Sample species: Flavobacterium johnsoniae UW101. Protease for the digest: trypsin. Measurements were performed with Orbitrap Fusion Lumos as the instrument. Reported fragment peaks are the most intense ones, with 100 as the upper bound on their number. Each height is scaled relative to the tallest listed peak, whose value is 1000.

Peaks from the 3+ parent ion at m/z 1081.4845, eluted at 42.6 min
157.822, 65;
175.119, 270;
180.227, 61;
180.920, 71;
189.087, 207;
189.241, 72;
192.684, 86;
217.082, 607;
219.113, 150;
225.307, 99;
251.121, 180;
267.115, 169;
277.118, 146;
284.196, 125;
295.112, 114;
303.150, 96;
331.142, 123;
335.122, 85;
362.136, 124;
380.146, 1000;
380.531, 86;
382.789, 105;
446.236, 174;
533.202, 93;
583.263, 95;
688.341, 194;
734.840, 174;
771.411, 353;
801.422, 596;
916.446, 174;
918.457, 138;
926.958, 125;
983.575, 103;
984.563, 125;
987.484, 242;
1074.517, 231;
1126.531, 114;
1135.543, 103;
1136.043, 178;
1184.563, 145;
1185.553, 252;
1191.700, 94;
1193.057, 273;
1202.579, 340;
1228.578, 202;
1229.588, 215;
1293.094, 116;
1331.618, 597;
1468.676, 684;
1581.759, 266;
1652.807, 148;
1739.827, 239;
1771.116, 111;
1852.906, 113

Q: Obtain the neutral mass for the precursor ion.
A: 3241.432 Da [(m/z − 1.00728) × 3].

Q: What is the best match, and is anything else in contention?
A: {"SEYMFEAN(deam)SC(cam)GILSAIHEQSADINQGVDR": "95%"}

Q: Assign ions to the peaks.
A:
  175.12 y1
  446.24 y4
  688.34 y6
  801.42 y7
  916.45 y8
  987.48 y9
  1074.52 y10
  1202.58 y11
  1331.62 y12
  1468.68 y13
  734.84 y13²⁺
  1581.76 y14
  1652.81 y15
  1739.83 y16
  1852.91 y17
  926.96 y17²⁺
  1135.54 y21²⁺
  1193.06 y22²⁺
  1228.58 y23²⁺
  1293.09 y24²⁺
  217.08 b2
  380.15 b3
  1184.56 y11-H2O
  1185.55 y11-NH3
  1126.53 y21-H2O²⁺
  362.14 b3-H2O
  189.09 a2
  267.12 int YM-CO
  277.12 int FE
  284.20 int GIL
  295.11 int YM
  331.14 int C(cam)GI
  1136.04 y21²⁺ iso1

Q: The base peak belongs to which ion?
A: m/z 380.146 is labelled b3, which refers to the first 3 residues (SEY), charge 1+.